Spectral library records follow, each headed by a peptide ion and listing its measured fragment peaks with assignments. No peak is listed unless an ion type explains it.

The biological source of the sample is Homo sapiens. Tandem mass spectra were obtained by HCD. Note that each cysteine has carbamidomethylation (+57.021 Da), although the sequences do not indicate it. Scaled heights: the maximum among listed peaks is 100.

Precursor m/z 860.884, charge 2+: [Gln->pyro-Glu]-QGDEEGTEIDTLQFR
120.081 = 1.6 Imm-F; 141.066 = 1.6 a2; 158.092 = 2.9 y1-17
159.076 = 1.6 int. GT; 169.061 = 3.9 b2; 175.119 = 18.0 y1
213.087 = 3.5 int. TE-18; 217.081 = 4.0 int. DT; 227.068 = 1.2 int. DE-18
231.097 = 1.5 int. TE; 241.082 = 21.2 int. EE-18; 242.150 = 1.3 int. LQ
245.077 = 37.4 int. DE; 256.093 = 1.5 a3; 259.092 = 12.4 int. EE
266.077 = 4.7 b3-18; 270.109 = 9.7 int. EGT-18; 284.088 = 27.3 b3
288.118 = 4.4 int. EGT; 298.104 = 8.3 int. EEG-18; 305.160 = 4.3 y2-17
316.114 = 3.1 int. EEG; 322.188 = 32.7 y2; 356.109 = 19.8 int. DEE-18
374.121 = 11.0 int. DEE; 385.137 = 8.1 a4; 395.120 = 16.8 b4-18
413.131 = 36.1 b4; 432.236 = 2.6 y3-18; 433.218 = 5.2 y3-17
450.246 = 43.9 y3; 514.178 = 2.5 a5; 524.164 = 14.3 b5-18
542.174 = 24.7 b5; 563.330 = 22.5 y4; 581.184 = 8.5 b6-18
581.296 = 4.1 y10-18^2; 599.194 = 10.0 b6; 664.378 = 61.8 y5
682.233 = 29.0 b7-18; 700.242 = 11.6 b7; 761.400 = 5.7 y6-18
762.384 = 1.5 y6-17; 779.405 = 100.0 y6; 811.274 = 29.3 b8-18
829.280 = 1.5 b8; 851.887 = 2.5 precursor-18^2; 874.475 = 3.0 y7-18
875.462 = 2.9 y7-17; 892.489 = 70.3 y7; 924.352 = 4.1 b9-18
1003.529 = 7.6 y8-18; 1004.510 = 3.0 y8-17; 1021.533 = 53.0 y8
1104.574 = 2.5 y9-18; 1122.585 = 20.3 y9; 1161.594 = 21.4 y10-18
1179.602 = 62.5 y10; 1290.635 = 5.7 y11-18; 1308.637 = 5.2 y11
Match confidence: probable

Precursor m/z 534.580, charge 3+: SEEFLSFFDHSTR
110.072 = 3.7 Imm-H; 120.081 = 44.7 Imm-F; 173.129 = 8.2 int. LS-28
175.120 = 8.2 y1; 183.113 = 1.8 int. LS-18; 189.088 = 100.0 a2
199.072 = 1.8 b2-18; 201.124 = 8.8 int. LS; 207.114 = 17.7 int. SF-28
217.083 = 78.5 b2; 233.166 = 22.0 int. FL-28; 235.109 = 8.8 int. SF
249.124 = 28.9 int. EF-28; 250.633 = 5.2 y4^2; 253.093 = 1.4 int. DH
259.108 = 6.5 int. EF-18; 261.161 = 7.7 int. FL; 267.151 = 1.7 int. FF-28
276.168 = 6.7 y2; 277.119 = 23.3 int. EF; 295.146 = 1.4 int. FF
308.146 = 1.7 y5^2; 328.115 = 5.0 b3-18; 330.182 = 8.7 int. FLS-18
346.125 = 19.0 b3; 348.192 = 6.0 int. FLS; 363.199 = 19.0 y3
372.192 = 5.4 int. EFL-18; 372.676 = 3.5 y6-18^2; 381.681 = 12.9 y6^2
390.203 = 2.2 int. EFL; 410.172 = 1.3 int. FFD; 455.216 = 24.5 y7^2
477.235 = 1.7 int. EFLS; 489.727 = 5.5 y8-18^2; 493.198 = 4.0 b4
497.202 = 1.2 int. SFFD; 498.732 = 59.6 y8^2; 500.259 = 53.2 y4
546.272 = 2.0 y9-18^2; 555.274 = 29.1 y9^2; 598.261 = 1.2 y5-17
606.277 = 1.4 b5; 615.286 = 31.7 y5; 619.798 = 3.7 y10-18^2
628.809 = 13.5 y10^2; 684.326 = 14.9 y11-18^2; 693.333 = 15.4 y11^2
762.355 = 51.9 y6; 909.422 = 28.2 y7; 978.449 = 5.6 y8-18
979.445 = 6.3 y8-18 iso1; 996.458 = 62.0 y8; 1109.539 = 14.3 y9
Match confidence: confident

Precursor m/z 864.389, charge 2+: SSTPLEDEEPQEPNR
175.119 = 7.6 y1; 183.149 = 12.1 int. PL-28; 211.143 = 13.3 int. PL
258.106 = 10.1 b3-18; 340.185 = 11.9 int. PLE; 386.214 = 60.9 y3
455.212 = 17.7 int. PLED; 515.256 = 11.0 y4; 584.254 = 9.7 int. PLEDE
713.293 = 29.8 int. PLEDEE; 726.828 = 87.0 y12^2; 740.367 = 100.0 y6
768.345 = 16.9 y13-18^2; 869.402 = 32.7 y7; 998.454 = 14.7 y8
1113.468 = 37.3 y9; 1242.521 = 39.4 y10; 1452.646 = 15.9 y12
Match confidence: confident